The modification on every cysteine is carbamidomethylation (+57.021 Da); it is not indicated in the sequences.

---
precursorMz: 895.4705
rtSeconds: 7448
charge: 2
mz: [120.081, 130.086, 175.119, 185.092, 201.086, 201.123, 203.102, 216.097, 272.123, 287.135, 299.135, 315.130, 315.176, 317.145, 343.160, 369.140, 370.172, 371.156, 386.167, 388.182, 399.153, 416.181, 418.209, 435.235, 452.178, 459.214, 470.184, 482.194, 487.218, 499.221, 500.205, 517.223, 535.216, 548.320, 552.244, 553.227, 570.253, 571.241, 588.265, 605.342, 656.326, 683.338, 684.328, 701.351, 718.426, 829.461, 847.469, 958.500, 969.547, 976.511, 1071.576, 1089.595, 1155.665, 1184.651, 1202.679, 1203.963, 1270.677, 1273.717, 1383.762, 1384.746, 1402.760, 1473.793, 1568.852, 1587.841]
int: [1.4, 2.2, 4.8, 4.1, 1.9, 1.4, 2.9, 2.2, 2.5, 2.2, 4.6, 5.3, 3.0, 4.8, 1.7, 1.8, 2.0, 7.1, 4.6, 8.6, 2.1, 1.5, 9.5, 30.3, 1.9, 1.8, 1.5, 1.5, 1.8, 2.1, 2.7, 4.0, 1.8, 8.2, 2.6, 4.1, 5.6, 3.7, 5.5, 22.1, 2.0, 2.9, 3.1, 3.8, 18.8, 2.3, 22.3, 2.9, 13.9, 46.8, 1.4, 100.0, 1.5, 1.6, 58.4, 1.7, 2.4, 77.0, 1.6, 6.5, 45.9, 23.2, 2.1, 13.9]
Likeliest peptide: TTNAEAILEELGLPYR
Certainty: 99%
Close rivals: none found
Modifications: none
Calculated mass: 1788.9258 Da
Precursor error: +0.4 ppm
Matched intensity: 90%
Bonds covered: 13 of 15
Protein: Serine--tRNA ligase (serS, P61083)
Taxon: Staphylococcus aureus
Termini: one end was not made by the enzyme
Stretches of unproven order: P14-Y15
Peak identities:
- y1, 175.119
- b2-H2O, 185.092
- internal AE, 201.086
- b2, 203.102
- internal TN, 216.097
- internal AEA, 272.123
- internal TNA, 287.135
- b3-H2O, 299.135
- internal NAE, 315.130
- b3, 317.145
- b4-H2O, 370.172
- b4-NH3, 371.156
- internal NAEA, 386.167
- b4, 388.182
- internal TNAE, 416.181
- y3-NH3, 418.209
- y3, 435.235
- b5-H2O, 499.221
- b5, 517.223
- y4, 548.320
- b6-H2O, 570.253
- b6-NH3, 571.241
- b6, 588.265
- y5, 605.342
- b7-H2O, 683.338
- b7, 701.351
- y6, 718.426
- y7-H2O, 829.461
- y7, 847.469
- y8-H2O, 958.500
- y8, 976.511
- y9-H2O, 1071.576
- y9, 1089.595
- y10, 1202.679
- y11, 1273.717
- y12-H2O, 1384.746
- y12, 1402.760
- y13, 1473.793
- y14, 1587.841

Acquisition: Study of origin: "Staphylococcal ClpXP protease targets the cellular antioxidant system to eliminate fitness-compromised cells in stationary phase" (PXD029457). This one is from Staphylococcus aureus. The digesting enzyme was trypsin. The instrument was Orbitrap Fusion Lumos.